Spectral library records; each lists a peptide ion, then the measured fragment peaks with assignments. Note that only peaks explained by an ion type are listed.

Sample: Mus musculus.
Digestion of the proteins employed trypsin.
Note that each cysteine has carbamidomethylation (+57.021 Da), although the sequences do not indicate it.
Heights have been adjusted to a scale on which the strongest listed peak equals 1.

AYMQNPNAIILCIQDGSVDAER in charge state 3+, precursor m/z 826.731
(101.07,0.12) immonium Q | (104.05,0.07) immonium M | (133.04,0.32) immonium C(cam) | (136.08,0.29) immonium Y | (175.12,0.36) y1 |
(199.18,0.09) internal II-CO | (207.11,0.20) a2 | (212.10,0.10) internal NP | (227.18,0.10) internal II | (235.11,0.26) b2 |
(242.15,0.08) internal IQ | (243.11,0.08) internal QN | (246.13,0.30) internal LC-CO | (260.11,0.13) internal MQ | (274.12,0.28) internal LC |
(283.14,0.23) internal PNA | (304.16,0.10) y2 | (357.18,0.07) internal IQD | (366.15,0.09) b3 | (374.15,0.13) internal MQN |
(375.20,0.44) y3 | (387.21,0.18) internal ILC | (396.22,0.18) internal PNAI | (479.71,0.14) y9-H2O^2 | (490.23,0.31) y4 |
(494.21,0.08) b4 | (509.31,0.13) internal PNAII | (589.29,0.21) y5 | (591.22,0.07) b5-NH3 | (608.25,0.15) b5 |
(622.39,0.07) internal PNAIIL | (676.32,0.15) y6 | (733.35,1.00) y7 | (848.37,0.88) y8 | (873.36,0.18) b8-NH3 |
(890.38,0.35) b8 | (958.42,0.16) y9-H2O | (959.41,0.39) y9-NH3 | (976.43,0.84) y9 | (986.44,0.18) b9-NH3 |
(1003.46,0.43) b9 | (1089.51,0.45) y10 | (1099.52,0.11) b10-NH3 | (1116.55,0.18) b10 | (1232.53,0.09) y11-NH3 |
(1249.54,0.47) y11 | (1362.62,0.20) y12 | (1475.71,0.09) y13
Estimated probability: 99%

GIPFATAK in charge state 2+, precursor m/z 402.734
(120.08,0.11) immonium F | (129.10,0.20) y1-H2O | (130.09,0.14) y1-NH3 | (143.12,1.00) a2 | (147.11,0.19) y1 |
(171.11,0.19) b2 | (200.14,0.02) y2-H2O | (201.12,0.02) y2-NH3 | (217.13,0.22) internal PF-CO | (218.15,0.07) y2 |
(245.13,0.13) internal PF | (308.68,0.02) y6-H2O^2 | (316.16,0.13) internal PFA | (317.68,0.64) y6^2 | (319.20,0.10) y3 |
(372.22,0.05) y4-H2O | (390.23,0.24) y4 | (417.21,0.07) internal PFAT | (488.25,0.04) internal PFATA | (519.29,0.10) y5-H2O |
(537.30,0.37) y5 | (616.35,0.04) y6-H2O | (634.35,0.46) y6
Estimated probability: 99%

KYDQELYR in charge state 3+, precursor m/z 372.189
(101.07,0.35) immonium Q | (102.06,0.25) immonium E | (112.09,0.04) immonium R-NH3 | (136.08,0.34) immonium Y | (158.09,0.13) y1-NH3 |
(175.12,0.85) y1 | (321.16,0.16) y2-NH3 | (338.18,1.00) y2 | (389.18,0.04) b3-H2O | (407.19,0.14) b3 |
(451.27,0.47) y3 | (518.22,0.10) b4-NH3 | (535.25,0.06) b4 | (562.30,0.08) y4-H2O | (580.31,0.09) y4 |
(647.27,0.07) b5-NH3 | (664.29,0.07) b5
Estimated probability: 99%